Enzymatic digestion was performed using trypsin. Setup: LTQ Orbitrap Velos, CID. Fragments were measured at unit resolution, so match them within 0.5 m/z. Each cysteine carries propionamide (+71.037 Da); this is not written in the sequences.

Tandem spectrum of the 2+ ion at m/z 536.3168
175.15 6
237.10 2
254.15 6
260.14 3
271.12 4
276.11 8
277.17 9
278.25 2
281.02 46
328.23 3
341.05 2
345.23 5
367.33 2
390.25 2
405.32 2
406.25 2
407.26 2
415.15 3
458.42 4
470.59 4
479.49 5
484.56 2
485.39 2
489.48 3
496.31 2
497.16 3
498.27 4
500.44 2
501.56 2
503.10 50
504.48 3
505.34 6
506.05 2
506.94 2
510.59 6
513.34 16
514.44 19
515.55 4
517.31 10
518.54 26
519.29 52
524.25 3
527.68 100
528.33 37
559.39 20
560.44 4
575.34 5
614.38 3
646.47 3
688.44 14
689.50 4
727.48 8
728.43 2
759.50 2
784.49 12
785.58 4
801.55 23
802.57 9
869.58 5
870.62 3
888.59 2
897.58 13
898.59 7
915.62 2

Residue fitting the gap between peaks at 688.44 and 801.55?
Measured gap 113.11 versus residue mass 113.08: a match to leucine or isoleucine (L/I).

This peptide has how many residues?
9 residues long.

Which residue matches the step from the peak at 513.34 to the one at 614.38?
The gap comes to 101.04. The residue that fits is threonine (T), residue mass 101.05.

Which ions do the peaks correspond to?
175.15: y1, 345.23: y3, 458.42: y4, 559.39: y5, 688.44: y6, 801.55: y7, 513.34: b4, 614.38: b5, 727.48: b6, 784.49: b7, 897.58: b8, 328.23: y3-NH3, 254.15: b2-NH3, 367.33: b3-NH3, 496.31: b4-NH3, 869.58: a8, 527.68: p-H2O 2+, 560.44: y5 isotope, 689.50: y6 isotope, 728.43: b6 isotope, 785.58: b7 isotope, 802.57: y7 isotope, 898.59: b8 isotope

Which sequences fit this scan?
* NRLETLGLR	99%

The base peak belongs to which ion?
m/z 527.68 is identified as p-H2O 2+, representing the whole peptide after loss of water.

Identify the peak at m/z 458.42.
The m/z 458.42 peak is y4, meaning the last 4 residues (LGLR), charge 1+.

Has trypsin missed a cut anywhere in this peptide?
missed=1; after R2.

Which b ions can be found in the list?
b4, b5, b6, b7 and b8.